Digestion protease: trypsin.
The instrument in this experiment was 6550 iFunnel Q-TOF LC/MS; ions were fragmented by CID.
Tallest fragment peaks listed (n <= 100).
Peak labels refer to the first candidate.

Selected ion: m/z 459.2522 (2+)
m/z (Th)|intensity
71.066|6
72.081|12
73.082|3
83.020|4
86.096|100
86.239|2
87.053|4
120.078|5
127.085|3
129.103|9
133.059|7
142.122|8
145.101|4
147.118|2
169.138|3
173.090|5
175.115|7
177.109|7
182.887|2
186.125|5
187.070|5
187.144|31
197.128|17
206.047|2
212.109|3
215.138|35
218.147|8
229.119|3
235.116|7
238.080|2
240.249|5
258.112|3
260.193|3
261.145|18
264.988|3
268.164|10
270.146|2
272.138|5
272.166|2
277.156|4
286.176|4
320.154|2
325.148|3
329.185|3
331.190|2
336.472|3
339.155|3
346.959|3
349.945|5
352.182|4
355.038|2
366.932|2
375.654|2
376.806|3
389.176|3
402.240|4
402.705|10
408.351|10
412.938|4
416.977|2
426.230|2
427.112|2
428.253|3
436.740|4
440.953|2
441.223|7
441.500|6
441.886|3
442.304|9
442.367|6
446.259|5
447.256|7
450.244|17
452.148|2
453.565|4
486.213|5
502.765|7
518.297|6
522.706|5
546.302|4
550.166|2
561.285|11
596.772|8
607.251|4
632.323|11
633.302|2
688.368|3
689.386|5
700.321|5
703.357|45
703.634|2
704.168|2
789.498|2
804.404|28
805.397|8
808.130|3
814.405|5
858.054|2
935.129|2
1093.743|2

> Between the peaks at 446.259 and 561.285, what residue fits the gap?
The residue matching the gap of 115.026 is aspartate (D), residue mass 115.027.

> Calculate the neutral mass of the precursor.
916.490 Da, found by subtracting 1.00728 from the m/z and multiplying the difference by 2.

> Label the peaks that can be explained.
[(218.147, "y(2) +AK"), (446.259, "y(4) +VE"), (561.285, "y(5) +D"), (632.323, "y(6) +A"), (703.357, "y(7) +A"), (352.182, "y(7)(2+)"), (804.404, "y(8) +T"), (402.705, "y(8)(2+)"), (215.138, "b(2) +IT"), (286.176, "b(3) +A"), (428.253, "y(4)-18"), (272.138, "y(5)-18(2+)"), (197.128, "b(2)-18"), (268.164, "b(3)-18"), (187.144, "a(2)"), (450.244, "prec-18(2+)"), (173.090, "int(TA)"), (187.070, "int(AD)"), (229.119, "int(VE)"), (72.081, "V immonium"), (86.096, "L/I immonium")]

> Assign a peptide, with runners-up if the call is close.
#1 ITAADVEAK [99%]

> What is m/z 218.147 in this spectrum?
m/z 218.147 = y(2); the last 2 residues (AK), charge 1+.